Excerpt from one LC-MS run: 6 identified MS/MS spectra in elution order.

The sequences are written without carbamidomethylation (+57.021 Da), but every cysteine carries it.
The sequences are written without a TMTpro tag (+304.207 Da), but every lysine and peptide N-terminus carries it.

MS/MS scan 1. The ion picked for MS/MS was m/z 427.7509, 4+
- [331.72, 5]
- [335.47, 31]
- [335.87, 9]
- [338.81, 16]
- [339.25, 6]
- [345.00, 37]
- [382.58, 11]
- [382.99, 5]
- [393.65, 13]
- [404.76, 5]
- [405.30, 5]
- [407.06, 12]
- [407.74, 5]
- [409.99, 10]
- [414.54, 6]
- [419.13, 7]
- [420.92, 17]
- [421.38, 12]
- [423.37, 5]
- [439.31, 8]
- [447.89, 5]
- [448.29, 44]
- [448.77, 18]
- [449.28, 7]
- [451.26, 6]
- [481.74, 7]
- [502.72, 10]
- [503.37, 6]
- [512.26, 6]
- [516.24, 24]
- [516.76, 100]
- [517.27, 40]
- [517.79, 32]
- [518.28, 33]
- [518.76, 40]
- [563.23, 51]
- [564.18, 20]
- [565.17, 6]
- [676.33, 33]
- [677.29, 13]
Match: KASHLDCIR
Confidence in the match: 95%
Calculated mass: 1706.9747 Da | Backbone bonds with an ion: 4 of 8 | Observed mass: 1706.974 Da
Interpreted peaks:
- [331.72, 5] (?)
- [335.47, 31] (?)
- [335.87, 9] (?)
- [338.81, 16] (y5^2)
- [339.25, 6] (?)
- [345.00, 37] (b4^3)
- [382.58, 11] (?)
- [382.99, 5] (?)
- [393.65, 13] (?)
- [404.76, 5] (?)
- [405.30, 5] (?)
- [407.06, 12] (y6^2)
- [407.74, 5] (?)
- [409.99, 10] (?)
- [414.54, 6] (?)
- [419.13, 7] (?)
- [420.92, 17] (?)
- [421.38, 12] (?)
- [423.37, 5] (?)
- [439.31, 8] (?)
- [447.89, 5] (?)
- [448.29, 44] (y3)
- [448.77, 18] (?)
- [449.28, 7] (?)
- [451.26, 6] (?)
- [481.74, 7] (?)
- [502.72, 10] (?)
- [503.37, 6] (?)
- [512.26, 6] (?)
- [516.24, 24] (?)
- [516.76, 100] (b4^2)
- [517.27, 40] (?)
- [517.79, 32] (?)
- [518.28, 33] (?)
- [518.76, 40] (?)
- [563.23, 51] (y4)
- [564.18, 20] (y4 iso1)
- [565.17, 6] (?)
- [676.33, 33] (y5)
- [677.29, 13] (y5 iso1)

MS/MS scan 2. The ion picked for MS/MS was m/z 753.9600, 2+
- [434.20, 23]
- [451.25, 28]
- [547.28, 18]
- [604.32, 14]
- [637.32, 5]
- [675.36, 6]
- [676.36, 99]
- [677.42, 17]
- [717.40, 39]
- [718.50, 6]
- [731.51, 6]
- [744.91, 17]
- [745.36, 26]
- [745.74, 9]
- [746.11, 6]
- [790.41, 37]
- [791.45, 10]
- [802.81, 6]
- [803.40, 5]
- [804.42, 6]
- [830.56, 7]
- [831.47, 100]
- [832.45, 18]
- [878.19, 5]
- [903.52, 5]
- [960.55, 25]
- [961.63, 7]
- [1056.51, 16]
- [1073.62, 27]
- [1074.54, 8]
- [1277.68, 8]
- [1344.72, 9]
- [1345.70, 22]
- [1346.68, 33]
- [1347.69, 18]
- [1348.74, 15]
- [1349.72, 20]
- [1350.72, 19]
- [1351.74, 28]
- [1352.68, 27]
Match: ELGLNPQK
Confidence in the match: 99%
Calculated mass: 1505.9063 Da | Backbone bonds with an ion: 6 of 7 | Observed mass: 1505.905 Da
Interpreted peaks:
- [434.20, 23] (b1)
- [451.25, 28] (y1)
- [547.28, 18] (b2)
- [604.32, 14] (b3)
- [637.32, 5] (?)
- [675.36, 6] (?)
- [676.36, 99] (y3)
- [677.42, 17] (y3 iso1)
- [717.40, 39] (b4)
- [718.50, 6] (b4 iso1)
- [731.51, 6] (?)
- [744.91, 17] (precursor-H2O^2)
- [745.36, 26] (?)
- [745.74, 9] (?)
- [746.11, 6] (?)
- [790.41, 37] (y4)
- [791.45, 10] (y4 iso1)
- [802.81, 6] (?)
- [803.40, 5] (a5)
- [804.42, 6] (?)
- [830.56, 7] (?)
- [831.47, 100] (b5)
- [832.45, 18] (b5 iso1)
- [878.19, 5] (?)
- [903.52, 5] (y5)
- [960.55, 25] (y6)
- [961.63, 7] (y6 iso1)
- [1056.51, 16] (b7)
- [1073.62, 27] (y7)
- [1074.54, 8] (y7 iso1)
- [1277.68, 8] (?)
- [1344.72, 9] (?)
- [1345.70, 22] (?)
- [1346.68, 33] (?)
- [1347.69, 18] (?)
- [1348.74, 15] (?)
- [1349.72, 20] (?)
- [1350.72, 19] (?)
- [1351.74, 28] (?)
- [1352.68, 27] (?)

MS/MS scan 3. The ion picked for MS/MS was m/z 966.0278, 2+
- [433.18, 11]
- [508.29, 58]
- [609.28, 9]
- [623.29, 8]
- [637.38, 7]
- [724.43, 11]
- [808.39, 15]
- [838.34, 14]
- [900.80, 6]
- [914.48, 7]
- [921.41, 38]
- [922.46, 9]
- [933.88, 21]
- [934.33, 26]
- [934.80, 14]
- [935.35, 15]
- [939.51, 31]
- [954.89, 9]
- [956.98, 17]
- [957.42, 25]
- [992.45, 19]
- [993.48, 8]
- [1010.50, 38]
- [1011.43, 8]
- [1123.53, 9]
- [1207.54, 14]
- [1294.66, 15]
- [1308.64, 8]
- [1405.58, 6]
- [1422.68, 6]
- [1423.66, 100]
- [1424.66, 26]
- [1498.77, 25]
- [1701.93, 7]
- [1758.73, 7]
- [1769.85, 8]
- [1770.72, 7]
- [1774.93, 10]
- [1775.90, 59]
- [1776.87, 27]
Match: QGFGNIATNTDGK
Confidence in the match: 99%
Calculated mass: 1930.0405 Da | Backbone bonds with an ion: 9 of 12 | Observed mass: 1930.041 Da
Interpreted peaks:
- [433.18, 11] (b1)
- [508.29, 58] (y2)
- [609.28, 9] (a3)
- [623.29, 8] (y3)
- [637.38, 7] (b3)
- [724.43, 11] (y4)
- [808.39, 15] (b5)
- [838.34, 14] (y5)
- [900.80, 6] (?)
- [914.48, 7] (?)
- [921.41, 38] (b6)
- [922.46, 9] (?)
- [933.88, 21] (?)
- [934.33, 26] (?)
- [934.80, 14] (?)
- [935.35, 15] (?)
- [939.51, 31] (y6)
- [954.89, 9] (?)
- [956.98, 17] (precursor-H2O^2)
- [957.42, 25] (?)
- [992.45, 19] (b7 or y7-H2O)
- [993.48, 8] (?)
- [1010.50, 38] (y7)
- [1011.43, 8] (y7 iso1)
- [1123.53, 9] (y8)
- [1207.54, 14] (b9)
- [1294.66, 15] (y10)
- [1308.64, 8] (b10)
- [1405.58, 6] (b11-H2O)
- [1422.68, 6] (?)
- [1423.66, 100] (b11)
- [1424.66, 26] (?)
- [1498.77, 25] (y12)
- [1701.93, 7] (?)
- [1758.73, 7] (?)
- [1769.85, 8] (?)
- [1770.72, 7] (?)
- [1774.93, 10] (?)
- [1775.90, 59] (?)
- [1776.87, 27] (?)

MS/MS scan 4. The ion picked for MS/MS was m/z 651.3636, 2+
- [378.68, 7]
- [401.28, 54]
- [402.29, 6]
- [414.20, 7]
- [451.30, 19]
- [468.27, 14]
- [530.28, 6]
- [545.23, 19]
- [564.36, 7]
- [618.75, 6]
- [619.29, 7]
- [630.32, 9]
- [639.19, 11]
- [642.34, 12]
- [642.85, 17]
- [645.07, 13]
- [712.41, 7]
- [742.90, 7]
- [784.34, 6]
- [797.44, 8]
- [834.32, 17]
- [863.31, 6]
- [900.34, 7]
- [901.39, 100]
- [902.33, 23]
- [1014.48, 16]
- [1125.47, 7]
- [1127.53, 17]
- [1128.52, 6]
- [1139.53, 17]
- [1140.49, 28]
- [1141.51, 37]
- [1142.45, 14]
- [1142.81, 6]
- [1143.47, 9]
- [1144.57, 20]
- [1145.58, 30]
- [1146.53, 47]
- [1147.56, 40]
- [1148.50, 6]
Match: YGNFDILR
Confidence in the match: 95%
Calculated mass: 1300.7100 Da | Backbone bonds with an ion: 5 of 7 | Protein: Neprilysin (MME, F7H3Y6) | Residues: 104-111 | Observed mass: 1300.713 Da
Interpreted peaks:
- [378.68, 7] (?)
- [401.28, 54] (y3)
- [402.29, 6] (y3 iso1)
- [414.20, 7] (?)
- [451.30, 19] (?)
- [468.27, 14] (b1)
- [530.28, 6] (?)
- [545.23, 19] (?)
- [564.36, 7] (?)
- [618.75, 6] (?)
- [619.29, 7] (?)
- [630.32, 9] (?)
- [639.19, 11] (b3)
- [642.34, 12] (precursor-H2O^2)
- [642.85, 17] (?)
- [645.07, 13] (?)
- [712.41, 7] (?)
- [742.90, 7] (?)
- [784.34, 6] (?)
- [797.44, 8] (?)
- [834.32, 17] (y7)
- [863.31, 6] (?)
- [900.34, 7] (?)
- [901.39, 100] (b5)
- [902.33, 23] (b5 iso1)
- [1014.48, 16] (b6)
- [1125.47, 7] (?)
- [1127.53, 17] (b7)
- [1128.52, 6] (b7 iso1)
- [1139.53, 17] (?)
- [1140.49, 28] (?)
- [1141.51, 37] (?)
- [1142.45, 14] (?)
- [1142.81, 6] (?)
- [1143.47, 9] (?)
- [1144.57, 20] (?)
- [1145.58, 30] (?)
- [1146.53, 47] (?)
- [1147.56, 40] (?)
- [1148.50, 6] (?)

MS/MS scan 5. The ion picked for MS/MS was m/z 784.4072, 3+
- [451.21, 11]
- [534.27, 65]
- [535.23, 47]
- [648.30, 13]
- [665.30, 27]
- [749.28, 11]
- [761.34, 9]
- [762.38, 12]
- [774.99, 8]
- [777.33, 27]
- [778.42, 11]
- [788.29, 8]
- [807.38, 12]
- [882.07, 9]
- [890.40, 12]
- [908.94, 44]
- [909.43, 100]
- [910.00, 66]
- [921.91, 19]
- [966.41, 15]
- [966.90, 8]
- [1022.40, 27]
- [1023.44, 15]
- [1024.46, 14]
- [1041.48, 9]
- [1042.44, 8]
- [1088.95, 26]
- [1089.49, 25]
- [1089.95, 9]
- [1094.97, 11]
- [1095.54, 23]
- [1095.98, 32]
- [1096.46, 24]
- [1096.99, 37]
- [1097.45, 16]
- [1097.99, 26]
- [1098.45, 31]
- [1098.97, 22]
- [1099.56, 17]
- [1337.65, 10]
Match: DDLELPWRPLYDMVER
Confidence in the match: 99%
Calculated mass: 2350.1952 Da | Backbone bonds with an ion: 7 of 15 | Observed mass: 2350.200 Da
Interpreted peaks:
- [451.21, 11] (?)
- [534.27, 65] (y4)
- [535.23, 47] (?)
- [648.30, 13] (b3)
- [665.30, 27] (b8^2)
- [749.28, 11] (?)
- [761.34, 9] (b10-H2O^2)
- [762.38, 12] (?)
- [774.99, 8] (?)
- [777.33, 27] (b4)
- [778.42, 11] (b4 iso1)
- [788.29, 8] (y12^2)
- [807.38, 12] (?)
- [882.07, 9] (?)
- [890.40, 12] (b5)
- [908.94, 44] (y14^2)
- [909.43, 100] (?)
- [910.00, 66] (?)
- [921.91, 19] (?)
- [966.41, 15] (?)
- [966.90, 8] (?)
- [1022.40, 27] (y8)
- [1023.44, 15] (y8 iso1)
- [1024.46, 14] (?)
- [1041.48, 9] (?)
- [1042.44, 8] (?)
- [1088.95, 26] (b15^2)
- [1089.49, 25] (?)
- [1089.95, 9] (?)
- [1094.97, 11] (?)
- [1095.54, 23] (?)
- [1095.98, 32] (?)
- [1096.46, 24] (?)
- [1096.99, 37] (?)
- [1097.45, 16] (?)
- [1097.99, 26] (?)
- [1098.45, 31] (?)
- [1098.97, 22] (?)
- [1099.56, 17] (?)
- [1337.65, 10] (?)

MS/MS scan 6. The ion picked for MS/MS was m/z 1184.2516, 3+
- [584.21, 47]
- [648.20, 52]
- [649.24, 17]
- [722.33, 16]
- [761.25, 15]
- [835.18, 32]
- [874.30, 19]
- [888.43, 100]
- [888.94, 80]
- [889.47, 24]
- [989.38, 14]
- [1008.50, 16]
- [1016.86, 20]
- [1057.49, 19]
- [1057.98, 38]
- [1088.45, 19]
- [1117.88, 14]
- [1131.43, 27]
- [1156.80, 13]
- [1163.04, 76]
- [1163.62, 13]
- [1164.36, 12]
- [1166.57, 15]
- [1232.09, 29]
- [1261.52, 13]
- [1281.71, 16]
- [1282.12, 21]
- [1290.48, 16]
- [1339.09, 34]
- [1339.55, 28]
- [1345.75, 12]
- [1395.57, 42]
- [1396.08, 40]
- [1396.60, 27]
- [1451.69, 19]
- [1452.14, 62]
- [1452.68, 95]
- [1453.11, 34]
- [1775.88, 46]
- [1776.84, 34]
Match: EALKDYDYTCFVFSDVDLIPM[+15.9949]NDR
Confidence in the match: 90%
Calculated mass: 3549.7293 Da | Backbone bonds with an ion: 9 of 23 | Observed mass: 3549.733 Da
Interpreted peaks:
- [584.21, 47] (?)
- [648.20, 52] (y5)
- [649.24, 17] (y5 iso1)
- [722.33, 16] (b7^2)
- [761.25, 15] (y6)
- [835.18, 32] (?)
- [874.30, 19] (y7)
- [888.43, 100] (?)
- [888.94, 80] (?)
- [889.47, 24] (?)
- [989.38, 14] (y8)
- [1008.50, 16] (b11^2)
- [1016.86, 20] (?)
- [1057.49, 19] (?)
- [1057.98, 38] (b12^2)
- [1088.45, 19] (y9)
- [1117.88, 14] (?)
- [1131.43, 27] (b13^2)
- [1156.80, 13] (?)
- [1163.04, 76] (?)
- [1163.62, 13] (?)
- [1164.36, 12] (?)
- [1166.57, 15] (?)
- [1232.09, 29] (b15^2)
- [1261.52, 13] (?)
- [1281.71, 16] (?)
- [1282.12, 21] (b16^2)
- [1290.48, 16] (y11)
- [1339.09, 34] (b17^2)
- [1339.55, 28] (?)
- [1345.75, 12] (?)
- [1395.57, 42] (b18^2)
- [1396.08, 40] (?)
- [1396.60, 27] (?)
- [1451.69, 19] (?)
- [1452.14, 62] (?)
- [1452.68, 95] (b19^2)
- [1453.11, 34] (?)
- [1775.88, 46] (?)
- [1776.84, 34] (?)

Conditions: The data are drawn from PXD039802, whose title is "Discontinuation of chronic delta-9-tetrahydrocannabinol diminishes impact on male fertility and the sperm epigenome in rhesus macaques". This sample is of Macaca mulatta origin. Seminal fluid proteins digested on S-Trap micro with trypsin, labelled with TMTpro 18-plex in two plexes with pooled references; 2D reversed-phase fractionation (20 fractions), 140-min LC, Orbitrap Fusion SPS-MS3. The digestion used trypsin. The mass spectrometer was Orbitrap Fusion. Fragment masses are of low resolution, good to about 0.5 m/z.